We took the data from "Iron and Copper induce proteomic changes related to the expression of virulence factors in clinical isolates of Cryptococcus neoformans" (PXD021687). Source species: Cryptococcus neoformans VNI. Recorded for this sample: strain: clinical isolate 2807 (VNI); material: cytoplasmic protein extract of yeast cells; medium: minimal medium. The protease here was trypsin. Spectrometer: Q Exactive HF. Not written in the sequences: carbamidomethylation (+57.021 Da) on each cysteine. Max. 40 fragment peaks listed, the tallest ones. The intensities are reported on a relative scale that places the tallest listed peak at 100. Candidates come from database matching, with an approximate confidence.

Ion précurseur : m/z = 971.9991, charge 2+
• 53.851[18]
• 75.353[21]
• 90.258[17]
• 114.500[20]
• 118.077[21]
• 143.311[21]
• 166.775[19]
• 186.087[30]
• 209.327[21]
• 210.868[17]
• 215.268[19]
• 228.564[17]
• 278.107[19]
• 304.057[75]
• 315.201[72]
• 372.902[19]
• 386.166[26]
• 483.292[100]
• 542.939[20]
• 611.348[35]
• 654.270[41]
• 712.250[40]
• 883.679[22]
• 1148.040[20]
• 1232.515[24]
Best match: ANEAEGVVSAYQIQPAPAK
P(correct): 0.90
Mods: none; Elemental formula: C85H135N23O29; Calculated monoisotopic mass: 1941.9796 Da; Intensity explained: 40%; Cleavages seen: 5 of 18; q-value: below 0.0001; Taxon: Cryptococcus neoformans; Measured neutral mass: 1941.984 Da
Assignments: 186.087 = b2; 315.201 = y3; 386.166 = b4; 483.292 = y5; 611.348 = y6; 654.270 = b7-NH3